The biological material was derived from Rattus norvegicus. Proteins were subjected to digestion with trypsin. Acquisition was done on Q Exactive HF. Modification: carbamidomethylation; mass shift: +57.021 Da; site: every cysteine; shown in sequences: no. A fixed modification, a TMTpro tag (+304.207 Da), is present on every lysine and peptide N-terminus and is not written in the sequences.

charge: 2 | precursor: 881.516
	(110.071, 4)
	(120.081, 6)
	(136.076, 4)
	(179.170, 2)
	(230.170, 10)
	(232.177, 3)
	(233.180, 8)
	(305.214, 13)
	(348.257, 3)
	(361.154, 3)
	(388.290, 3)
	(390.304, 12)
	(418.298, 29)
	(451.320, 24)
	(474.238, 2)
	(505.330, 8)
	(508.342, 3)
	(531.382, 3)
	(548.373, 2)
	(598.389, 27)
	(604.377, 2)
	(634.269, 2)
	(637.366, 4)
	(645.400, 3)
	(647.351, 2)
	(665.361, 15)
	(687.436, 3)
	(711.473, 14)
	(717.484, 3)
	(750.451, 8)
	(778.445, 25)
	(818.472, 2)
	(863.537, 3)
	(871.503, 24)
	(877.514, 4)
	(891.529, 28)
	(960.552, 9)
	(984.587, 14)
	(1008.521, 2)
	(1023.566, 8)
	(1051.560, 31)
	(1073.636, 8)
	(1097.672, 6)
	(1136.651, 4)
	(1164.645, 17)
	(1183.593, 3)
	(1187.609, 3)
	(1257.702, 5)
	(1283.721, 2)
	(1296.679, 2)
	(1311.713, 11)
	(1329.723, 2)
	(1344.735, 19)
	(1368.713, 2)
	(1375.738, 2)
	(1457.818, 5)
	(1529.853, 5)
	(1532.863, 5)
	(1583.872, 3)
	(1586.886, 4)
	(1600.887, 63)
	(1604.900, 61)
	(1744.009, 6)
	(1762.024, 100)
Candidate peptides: {"ISCLLCIFK": "firm, 99%"}
Calculated mass: 1761.0178 Da
Explained intensity: 65%
Backbone bonds with an ion: 8 of 8
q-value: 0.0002
From protein: Inositol 1,4,5-trisphosphate-gated calcium channel ITPR1 (Itpr1, P29994)
Residues: 990-998
Organism: Rattus norvegicus
Residues whose order the peaks leave open: none
Annotated peaks: imm(F) = 120.081, whole tag = 305.214, SCL internal = 361.154, a1 = 390.304, b1 = 418.298, y1 = 451.320, SCLL internal = 474.238, b2 = 505.330, y2 = 598.389, a3 = 637.366, b3-H2O = 647.351, b3 = 665.361, y3 = 711.473, a4 = 750.451, b4 = 778.445, a5 = 863.537, y4 = 871.503, b5 = 891.529, y5 = 984.587, a6 = 1023.566, b6 = 1051.560, y6 = 1097.672, a7 = 1136.651, b7 = 1164.645, y7 = 1257.702, a8 = 1283.721, b8 = 1311.713, y8 = 1344.735, p = 1762.024